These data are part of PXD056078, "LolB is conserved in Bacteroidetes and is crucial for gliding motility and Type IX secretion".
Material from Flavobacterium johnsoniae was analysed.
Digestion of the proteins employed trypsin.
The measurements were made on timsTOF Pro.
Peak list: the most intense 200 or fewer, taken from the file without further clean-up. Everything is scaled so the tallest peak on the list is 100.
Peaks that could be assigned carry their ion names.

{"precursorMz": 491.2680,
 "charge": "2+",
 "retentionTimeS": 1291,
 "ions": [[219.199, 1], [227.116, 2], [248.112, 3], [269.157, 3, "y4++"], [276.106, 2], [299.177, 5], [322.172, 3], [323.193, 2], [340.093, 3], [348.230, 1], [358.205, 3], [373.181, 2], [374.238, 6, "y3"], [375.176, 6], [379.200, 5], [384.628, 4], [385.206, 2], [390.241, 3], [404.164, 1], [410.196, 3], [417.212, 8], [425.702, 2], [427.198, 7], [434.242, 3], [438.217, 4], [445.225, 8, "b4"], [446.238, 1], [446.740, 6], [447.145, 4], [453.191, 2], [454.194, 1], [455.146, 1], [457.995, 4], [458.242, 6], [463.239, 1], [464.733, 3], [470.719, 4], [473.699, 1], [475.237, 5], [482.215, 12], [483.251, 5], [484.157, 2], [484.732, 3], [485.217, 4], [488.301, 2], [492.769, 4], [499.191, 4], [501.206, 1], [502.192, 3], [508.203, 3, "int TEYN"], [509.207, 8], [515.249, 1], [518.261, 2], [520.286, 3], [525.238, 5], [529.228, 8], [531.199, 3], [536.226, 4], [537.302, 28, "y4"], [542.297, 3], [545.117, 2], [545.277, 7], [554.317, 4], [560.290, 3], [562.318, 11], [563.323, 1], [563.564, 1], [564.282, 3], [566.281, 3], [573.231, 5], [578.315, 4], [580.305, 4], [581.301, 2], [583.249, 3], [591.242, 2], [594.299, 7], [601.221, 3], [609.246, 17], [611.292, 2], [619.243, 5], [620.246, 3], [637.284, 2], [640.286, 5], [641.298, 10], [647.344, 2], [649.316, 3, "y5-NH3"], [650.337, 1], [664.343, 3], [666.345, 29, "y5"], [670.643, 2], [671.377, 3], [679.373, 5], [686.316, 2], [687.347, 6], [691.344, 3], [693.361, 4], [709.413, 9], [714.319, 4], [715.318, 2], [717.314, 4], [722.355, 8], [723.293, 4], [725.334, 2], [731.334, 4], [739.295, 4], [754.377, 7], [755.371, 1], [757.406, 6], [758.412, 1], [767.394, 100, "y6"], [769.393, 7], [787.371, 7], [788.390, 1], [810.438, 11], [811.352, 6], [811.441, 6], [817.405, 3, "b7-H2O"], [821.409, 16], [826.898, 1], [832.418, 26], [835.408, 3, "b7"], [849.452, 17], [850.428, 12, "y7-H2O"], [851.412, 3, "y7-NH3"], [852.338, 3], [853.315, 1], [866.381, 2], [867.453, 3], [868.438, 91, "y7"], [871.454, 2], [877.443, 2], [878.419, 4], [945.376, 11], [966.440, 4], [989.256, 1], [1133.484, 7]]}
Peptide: ITTEYNLK
Confidence in the match: near certain
Elemental formula: C44H72N10O15 | Theoretical neutral mass: 980.5179 Da | Intensity explained: 36% | Cleavages seen: 6 of 7 | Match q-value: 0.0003 | Order not fixed by the main ion series: N6-L7